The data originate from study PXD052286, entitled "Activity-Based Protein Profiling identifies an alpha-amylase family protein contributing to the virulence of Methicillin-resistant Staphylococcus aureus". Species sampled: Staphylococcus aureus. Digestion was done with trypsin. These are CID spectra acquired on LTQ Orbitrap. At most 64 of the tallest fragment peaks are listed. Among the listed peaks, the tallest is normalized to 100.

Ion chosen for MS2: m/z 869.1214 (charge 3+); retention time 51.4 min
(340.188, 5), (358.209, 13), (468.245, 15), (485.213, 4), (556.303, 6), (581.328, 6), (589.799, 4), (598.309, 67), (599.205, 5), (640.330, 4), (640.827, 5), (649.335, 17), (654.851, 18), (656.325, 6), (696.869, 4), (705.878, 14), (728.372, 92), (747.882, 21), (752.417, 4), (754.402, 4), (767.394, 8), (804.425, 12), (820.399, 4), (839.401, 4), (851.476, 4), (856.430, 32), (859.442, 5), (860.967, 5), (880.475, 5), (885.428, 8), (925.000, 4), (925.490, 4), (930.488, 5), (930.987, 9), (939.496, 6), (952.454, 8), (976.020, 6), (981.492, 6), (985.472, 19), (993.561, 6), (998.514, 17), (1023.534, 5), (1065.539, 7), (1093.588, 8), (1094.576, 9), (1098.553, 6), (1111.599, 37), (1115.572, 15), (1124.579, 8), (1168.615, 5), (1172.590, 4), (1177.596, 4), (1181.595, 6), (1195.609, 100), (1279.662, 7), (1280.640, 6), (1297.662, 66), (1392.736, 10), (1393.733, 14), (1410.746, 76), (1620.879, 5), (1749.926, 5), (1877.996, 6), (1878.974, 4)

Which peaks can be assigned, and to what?
y10 at 1195.609, y6 at 728.372, b13 at 1410.746, y10++ at 598.309, b12 at 1297.662, b10 at 1111.599, y7 at 856.430, y13++ at 747.882, y8 at 985.472, y11++ at 654.851, b9 at 998.514, int(PLEQ) at 468.245, b13-H2O 13C at 1393.733, y3 at 358.209, y14++ at 804.425, b13-H2O at 1392.736, b10-NH3 at 1094.576, b8 at 885.428, b10-H2O at 1093.588, b12-H2O at 1279.662, b6 at 656.325, b9-NH3 at 981.492, b12-NH3 at 1280.640, b17 at 1877.996, y9 at 1098.553, y15++ at 860.967, b16 at 1749.926, b11 at 1168.615, b15 at 1620.879, y18-H2O++ at 1023.534, int(ELP) at 340.188, y7-NH3 at 839.401, y10-NH3++ at 589.799, y16++ at 925.000, y10-H2O at 1177.596, int(PSWN) at 485.213

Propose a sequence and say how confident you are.
LADELNTQLLGELPLEQPSWNPK [high]

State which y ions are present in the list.
y3, y6, y7, y8, y9, y10, y11, y13, y14, y15 and y16.